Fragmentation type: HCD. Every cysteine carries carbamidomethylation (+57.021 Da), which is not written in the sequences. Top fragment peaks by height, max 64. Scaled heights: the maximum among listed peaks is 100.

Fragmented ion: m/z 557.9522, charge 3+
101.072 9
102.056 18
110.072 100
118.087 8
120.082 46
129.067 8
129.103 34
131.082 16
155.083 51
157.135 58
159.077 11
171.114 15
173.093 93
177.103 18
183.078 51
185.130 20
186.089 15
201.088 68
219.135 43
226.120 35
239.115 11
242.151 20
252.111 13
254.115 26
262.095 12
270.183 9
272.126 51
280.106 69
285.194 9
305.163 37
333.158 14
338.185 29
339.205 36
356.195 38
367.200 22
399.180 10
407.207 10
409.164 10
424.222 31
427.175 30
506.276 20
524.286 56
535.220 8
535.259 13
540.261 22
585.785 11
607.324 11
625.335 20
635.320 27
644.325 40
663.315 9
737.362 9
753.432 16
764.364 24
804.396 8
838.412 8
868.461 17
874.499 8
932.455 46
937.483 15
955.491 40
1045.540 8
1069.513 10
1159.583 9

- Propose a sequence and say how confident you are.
  EAALGAGFSDKTPAHTV
How sure: very high, 99%

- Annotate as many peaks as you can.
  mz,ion
101.07,int GA-CO
102.06,a1
110.07,imm. H
118.09,y1
120.08,imm. F
129.07,int GA
157.14,int AL-CO
171.11,int LG
173.09,a2
183.08,b2-H2O
185.13,int AL
186.09,int GAG
201.09,b2
219.14,y2
239.12,int HT
242.15,int ALG
254.12,b3-H2O
272.13,b3
333.16,int GAGF
338.19,y3-H2O
356.20,y3
367.20,b4-H2O
407.21,int TPAH
424.22,b5-H2O
506.28,y5-H2O
524.29,y5
607.32,y6-H2O
625.34,y6
635.32,y13-H2O++
644.33,y13++
753.43,y7
804.40,b9
868.46,y8
937.48,y9-H2O
955.49,y9
1159.58,y11

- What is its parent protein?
  Trifunctional enzyme subunit beta, mitochondrial (HADHB, P55084), residues 118 to 134.

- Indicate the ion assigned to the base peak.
  m/z 110.072 represents imm. H, namely the immonium ion of histidine.